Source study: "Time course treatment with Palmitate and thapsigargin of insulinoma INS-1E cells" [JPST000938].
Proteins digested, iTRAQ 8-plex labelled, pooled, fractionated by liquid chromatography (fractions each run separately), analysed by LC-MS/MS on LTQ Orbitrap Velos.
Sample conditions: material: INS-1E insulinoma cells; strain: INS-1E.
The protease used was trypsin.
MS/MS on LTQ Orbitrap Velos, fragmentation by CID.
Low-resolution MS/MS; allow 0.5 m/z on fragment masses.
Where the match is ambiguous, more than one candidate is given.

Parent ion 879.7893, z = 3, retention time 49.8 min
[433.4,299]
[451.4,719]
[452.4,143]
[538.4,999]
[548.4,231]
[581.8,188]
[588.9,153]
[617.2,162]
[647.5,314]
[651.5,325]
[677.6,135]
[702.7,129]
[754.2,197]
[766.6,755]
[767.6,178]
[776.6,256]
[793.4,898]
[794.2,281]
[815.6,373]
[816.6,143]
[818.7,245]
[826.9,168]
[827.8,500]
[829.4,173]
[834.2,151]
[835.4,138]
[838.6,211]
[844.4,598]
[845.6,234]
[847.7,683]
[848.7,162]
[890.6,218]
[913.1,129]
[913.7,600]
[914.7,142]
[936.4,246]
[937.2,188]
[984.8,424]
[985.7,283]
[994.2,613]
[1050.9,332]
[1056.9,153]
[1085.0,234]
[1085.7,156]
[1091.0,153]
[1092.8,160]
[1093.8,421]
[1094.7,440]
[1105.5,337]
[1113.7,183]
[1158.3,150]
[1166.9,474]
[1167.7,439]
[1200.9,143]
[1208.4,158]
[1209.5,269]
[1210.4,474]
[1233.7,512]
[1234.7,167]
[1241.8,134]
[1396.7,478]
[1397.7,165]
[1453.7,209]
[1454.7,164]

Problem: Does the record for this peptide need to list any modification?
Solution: Yes, list an iTRAQ 8-plex tag on the N-terminus and an iTRAQ 8-plex tag on K18.

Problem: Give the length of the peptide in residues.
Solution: 18 residues.

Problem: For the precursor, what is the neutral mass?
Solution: M = (m/z − 1.00728) × 3 = 2636.346 Da.

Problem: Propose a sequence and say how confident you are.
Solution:
- (+304.21)-QTIENSQGAYQEAFDISK(+304.21) 0.99

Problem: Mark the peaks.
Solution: y2 (538.4) | y4 (766.6) | y1 (451.4) | b15²⁺ (994.2) | y5 (913.7) | b9 (1233.7) | b12²⁺ (827.8) | b10 (1396.7) | y6 (984.8) | b7 (1105.5) | b16²⁺ (1050.9) | y3 (651.5) | b3 (647.5) | b1 or y1-H2O (433.4) | y6 13C (985.7) | b4 (776.6) | b14²⁺ (936.4) | b12-H2O²⁺ (818.7) | b5 (890.6) | b11-H2O²⁺ (754.2) | y7 (1113.7) | y4 13C (767.6) | b9 13C (1234.7) | b10 13C (1397.7) | y1 13C (452.4) | y5 13C (914.7) | y8 (1241.8)

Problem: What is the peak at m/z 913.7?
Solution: m/z 913.7: y5, the last 5 residues (FDISK), charge 1+.

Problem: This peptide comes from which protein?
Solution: 14-3-3 protein theta (Ywhaq, P68255, Rattus norvegicus), residues 140 to 157.